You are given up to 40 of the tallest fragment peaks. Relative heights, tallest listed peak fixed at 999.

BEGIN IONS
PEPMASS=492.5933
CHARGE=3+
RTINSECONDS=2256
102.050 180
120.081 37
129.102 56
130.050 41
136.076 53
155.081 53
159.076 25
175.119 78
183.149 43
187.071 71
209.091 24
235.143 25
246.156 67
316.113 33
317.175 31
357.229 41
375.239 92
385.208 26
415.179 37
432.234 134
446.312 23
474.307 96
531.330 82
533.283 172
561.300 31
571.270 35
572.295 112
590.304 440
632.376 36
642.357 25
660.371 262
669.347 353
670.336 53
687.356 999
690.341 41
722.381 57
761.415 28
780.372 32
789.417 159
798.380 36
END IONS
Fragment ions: {"175.119": "y1 +R", "246.156": "y2 +A", "432.234": "y3 +W", "533.283": "y4 +T", "590.304": "y5 +G", "687.356": "y6 +P", "375.239": "b3 +KFV", "474.307": "b4 +V", "531.330": "b5 +G", "660.371": "b6 +E", "789.417": "b7 +E", "572.295": "y5-18", "669.347": "y6-18", "670.336": "y6-17", "357.229": "b3-18", "642.357": "b6-18", "446.312": "a4", "632.376": "a6", "761.415": "a7", "155.081": "internal PG", "159.076": "internal GT", "187.071": "internal GE", "316.113": "internal GEE", "385.208": "internal VVGE", "415.179": "internal VGEE", "120.081": "imm(F)"}
Matches:
1) KFVVGEEPGTWAR | 99%
Mods: none
Monoisotopic mass: 1474.7569 Da
Bonds covered: 10 of 12
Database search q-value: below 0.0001
Source protein: Serine-threonine kinase receptor-associated protein (SMACR_01566, A0A8S8ZWS6)
Organism: Sordaria macrospora
Observed mass: 1474.758 Da

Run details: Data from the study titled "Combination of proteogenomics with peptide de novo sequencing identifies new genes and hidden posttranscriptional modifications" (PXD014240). Sample source (organism): Sordaria macrospora. Protease for the digest: trypsin.